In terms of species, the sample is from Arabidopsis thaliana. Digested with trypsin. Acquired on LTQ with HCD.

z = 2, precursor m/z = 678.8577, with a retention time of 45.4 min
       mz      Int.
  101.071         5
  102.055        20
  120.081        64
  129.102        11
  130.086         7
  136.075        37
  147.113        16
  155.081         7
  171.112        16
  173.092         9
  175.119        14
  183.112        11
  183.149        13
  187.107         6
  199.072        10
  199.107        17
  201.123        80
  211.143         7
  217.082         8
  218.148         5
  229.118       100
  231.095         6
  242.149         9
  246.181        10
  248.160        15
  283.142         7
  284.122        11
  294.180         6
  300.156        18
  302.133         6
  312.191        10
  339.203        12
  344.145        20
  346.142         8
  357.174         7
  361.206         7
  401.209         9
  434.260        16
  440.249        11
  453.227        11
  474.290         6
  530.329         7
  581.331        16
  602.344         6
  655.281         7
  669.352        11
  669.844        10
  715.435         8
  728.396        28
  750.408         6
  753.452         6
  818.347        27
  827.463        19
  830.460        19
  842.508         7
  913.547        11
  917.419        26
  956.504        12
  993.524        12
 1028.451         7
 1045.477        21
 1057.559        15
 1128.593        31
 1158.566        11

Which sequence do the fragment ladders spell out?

At charge 2+, a precursor m/z of 678.8577 gives a neutral mass of 1355.701 Da.

y ions, from the C-terminus, starting at water plus a proton (19.018):
y1 147.113: +128.095 = K
y2 248.160: +101.047 = T
y4 434.260: +186.100 = a mass that would fit S + V
y5 581.331: +147.071 = F
y6 728.396: +147.065 = F
y7 827.463: +99.067 = V
y8 956.504: +129.041 = E
y9 1057.559: +101.055 = T
y10 1128.593: +71.034 = A
Going from the last y ion to the whole peptide (MH+): 228.12 = a mass that would fit D + L/I, or E + V

The b series is read from the N-terminus and starts from a proton (1.007):
b2 229.118: +228.111 = a mass that would fit D + L/I, or E + V, or M + P
b3 300.156: +71.038 = A
b4 401.209: +101.053 = T

These steps get as far as [gap 228.111]ATEVFF[gap 186.100]TK, leaving the gaps open.

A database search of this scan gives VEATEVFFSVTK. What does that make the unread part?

228.111 Da is VE, whose residues add up to 228.111.
186.100 Da is SV, whose residues add up to 186.100.
Its calculated mass is 1355.697 Da, and the precursor gives 1355.701.

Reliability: very high
What each peak is: {"102.055": "immonium E", "120.081": "immonium F", "129.102": "y1-18", "130.086": "y1-17", "147.113": "y1", "155.081": "internal AT-18", "173.092": "internal AT", "187.107": "internal SV", "201.123": "a2", "229.118": "b2", "231.095": "internal TE", "248.160": "y2", "284.122": "internal EAT-18", "300.156": "b3", "302.133": "internal EAT", "401.209": "b4", "434.260": "y4", "581.331": "y5", "669.844": "parent-18^2", "728.396": "y6", "827.463": "y7", "956.504": "y8", "1057.559": "y9", "1128.593": "y10"}